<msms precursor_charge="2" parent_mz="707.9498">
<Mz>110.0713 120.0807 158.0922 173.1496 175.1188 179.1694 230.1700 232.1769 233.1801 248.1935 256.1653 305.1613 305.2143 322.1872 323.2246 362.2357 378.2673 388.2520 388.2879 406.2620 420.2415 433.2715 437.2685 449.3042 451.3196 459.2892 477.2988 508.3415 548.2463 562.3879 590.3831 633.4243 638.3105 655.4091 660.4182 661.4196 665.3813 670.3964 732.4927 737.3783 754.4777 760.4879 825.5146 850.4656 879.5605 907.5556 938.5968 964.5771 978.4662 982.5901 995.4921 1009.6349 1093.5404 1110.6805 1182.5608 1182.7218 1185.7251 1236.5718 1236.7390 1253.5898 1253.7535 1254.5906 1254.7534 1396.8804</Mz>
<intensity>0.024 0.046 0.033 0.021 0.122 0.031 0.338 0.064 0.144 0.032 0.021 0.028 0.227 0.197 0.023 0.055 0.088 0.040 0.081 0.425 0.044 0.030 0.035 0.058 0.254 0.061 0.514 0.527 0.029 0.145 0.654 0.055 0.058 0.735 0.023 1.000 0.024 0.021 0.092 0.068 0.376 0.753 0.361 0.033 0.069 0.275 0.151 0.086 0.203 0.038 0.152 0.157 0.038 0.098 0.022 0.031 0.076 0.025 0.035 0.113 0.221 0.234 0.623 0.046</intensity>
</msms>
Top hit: [+304.2071]-TALAVFGK[+304.2071]
Certainty: 99%
Other possibilities: n/a
Modifications: a TMTpro tag on the N-terminus and a TMTpro tag on K8
Elemental formula: C54[13C]14H113N11[15N]4O16
Backbone bonds with an ion: 7 of 7
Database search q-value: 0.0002
Protein's organism: Mus musculus
Measured neutral mass: 1413.885 Da
Order taken from the database: none
Fragment annotation:
| m/z | ion |
|---|---|
| 120.0807 | imm(F) |
| 256.1653 | ALA internal |
| 305.2143 | cleaved tag |
| 378.2673 | a(1) |
| 406.2620 | b(1) |
| 449.3042 | a(2) |
| 451.3196 | y(1) |
| 459.2892 | b(2)-18 |
| 477.2988 | b(2) |
| 508.3415 | y(2) |
| 562.3879 | a(3) |
| 590.3831 | b(3) |
| 633.4243 | a(4) |
| 655.4091 | y(3) |
| 661.4196 | b(4) |
| 732.4927 | a(5) |
| 754.4777 | y(4) |
| 760.4879 | b(5) |
| 825.5146 | y(5) |
| 879.5605 | a(6) |
| 907.5556 | b(6) |
| 938.5968 | y(6) |
| 964.5771 | b(7) |
| 1009.6349 | y(7) |

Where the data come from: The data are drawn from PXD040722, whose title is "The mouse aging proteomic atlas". Sample source (organism): Mus musculus. Sample details: strain: C57BL/6J; genotype: wild type; mixed in run: ages 6, 15, 24 and 30 months. Proteins were digested with trypsin. The spectra were recorded on Orbitrap Fusion Lumos.